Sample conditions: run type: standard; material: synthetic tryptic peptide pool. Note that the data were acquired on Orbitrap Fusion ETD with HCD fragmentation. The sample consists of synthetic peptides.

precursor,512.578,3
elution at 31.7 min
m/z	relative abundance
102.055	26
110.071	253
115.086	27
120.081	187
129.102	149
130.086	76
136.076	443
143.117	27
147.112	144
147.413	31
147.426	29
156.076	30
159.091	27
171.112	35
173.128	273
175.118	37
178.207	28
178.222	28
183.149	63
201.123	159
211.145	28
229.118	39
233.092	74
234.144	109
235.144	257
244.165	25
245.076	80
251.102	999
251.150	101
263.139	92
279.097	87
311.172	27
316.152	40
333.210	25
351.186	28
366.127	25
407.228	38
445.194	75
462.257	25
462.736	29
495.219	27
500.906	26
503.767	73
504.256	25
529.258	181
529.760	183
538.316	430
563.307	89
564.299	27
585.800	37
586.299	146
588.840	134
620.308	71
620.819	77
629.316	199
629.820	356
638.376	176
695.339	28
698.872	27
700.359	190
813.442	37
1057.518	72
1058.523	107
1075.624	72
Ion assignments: y1 at 147.112, y2 at 234.144, y3 at 333.210, y4 at 462.257, y5 at 563.307, y6 at 700.359, y7 at 813.442, y7++ at 407.228, y9 at 1057.518, y9++ at 529.258, y10++ at 585.800, y11++ at 629.316, b2 at 279.097, b3 at 366.127, y1-H2O at 129.102, y1-NH3 at 130.086, y8-H2O++ at 462.736, y11-H2O++ at 620.308, y11-NH3++ at 620.819, a2 at 251.102, internal SL-CO at 173.128, internal SL at 201.123, internal LD at 229.118, internal DE at 245.076, internal IH at 251.150, internal SLD at 316.152, internal SLDE at 445.194, internal DEIH at 495.219, E immonium at 102.055, H immonium at 110.071, Y immonium at 136.076, y9++ 13C at 529.760
Best candidate: DYSLDEIHTEVSK
Conf.: very high, 99%
Competing matches: none
Mods: none
Elemental formula: C66H102N16O26
Calculated monoisotopic mass: 1534.7151 Da
Explained intensity: 62%
Precursor neutral mass: 1534.712 Da